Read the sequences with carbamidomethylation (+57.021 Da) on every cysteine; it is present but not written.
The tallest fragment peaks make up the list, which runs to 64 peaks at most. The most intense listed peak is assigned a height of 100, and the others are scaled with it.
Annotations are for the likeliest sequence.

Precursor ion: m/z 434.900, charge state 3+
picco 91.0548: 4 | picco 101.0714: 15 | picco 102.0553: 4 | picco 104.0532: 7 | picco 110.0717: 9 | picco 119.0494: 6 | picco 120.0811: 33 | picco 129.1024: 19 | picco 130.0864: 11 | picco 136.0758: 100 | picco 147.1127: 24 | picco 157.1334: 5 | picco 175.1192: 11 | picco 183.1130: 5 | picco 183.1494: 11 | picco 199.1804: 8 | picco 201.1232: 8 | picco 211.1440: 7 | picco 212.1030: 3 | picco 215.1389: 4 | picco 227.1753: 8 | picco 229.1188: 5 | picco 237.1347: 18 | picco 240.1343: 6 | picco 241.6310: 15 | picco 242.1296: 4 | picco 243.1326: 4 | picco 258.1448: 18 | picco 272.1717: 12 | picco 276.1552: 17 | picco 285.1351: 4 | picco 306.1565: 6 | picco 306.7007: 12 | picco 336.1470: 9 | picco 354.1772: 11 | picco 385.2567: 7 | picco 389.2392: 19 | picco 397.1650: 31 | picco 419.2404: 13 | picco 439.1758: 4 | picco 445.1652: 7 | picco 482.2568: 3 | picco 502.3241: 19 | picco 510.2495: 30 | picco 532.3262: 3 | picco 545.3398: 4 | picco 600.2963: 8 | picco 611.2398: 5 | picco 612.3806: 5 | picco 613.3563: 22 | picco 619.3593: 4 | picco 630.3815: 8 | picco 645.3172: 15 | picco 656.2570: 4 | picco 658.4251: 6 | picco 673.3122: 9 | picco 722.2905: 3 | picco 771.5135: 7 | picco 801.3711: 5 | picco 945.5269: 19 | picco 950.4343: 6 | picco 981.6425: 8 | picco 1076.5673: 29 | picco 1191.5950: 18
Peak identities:
147.1127,y1 +K
276.1552,y2 +E
389.2392,y3 +L
502.3241,y4 +L
630.3815,y5 +Q
237.1347,b2 +VH
397.1650,b3 +C
510.2495,b4 +L
673.3122,b5 +Y
801.3711,b6 +Q
129.1024,y1-H2O
130.0864,y1-NH3
258.1448,y2-H2O
613.3563,y5-NH3
482.2568,a4
645.3172,a5
199.1804,internal-LL-CO
215.1389,internal-LE-CO
227.1753,internal-LL
243.1326,internal-LE
101.0714,imm Q
102.0553,imm E
110.0717,imm H
136.0758,imm Y
Peptide call: VHCLYQLLEK - 0.99
Modified residues: only the fixed ones; Chemical formula: C59H95N15O16S; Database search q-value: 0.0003; Source protein: Eukaryotic translation initiation factor 3 subunit A (v1g190699, A7SK48); Taxon: Nematostella vectensis; Residues whose order the peaks leave open: V1-H2

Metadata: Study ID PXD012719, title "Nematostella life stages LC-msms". Species: Nematostella vectensis. The protease here was trypsin. Data were collected on Q Exactive. Charge deconvolution was applied to those fragments whose charge was readable.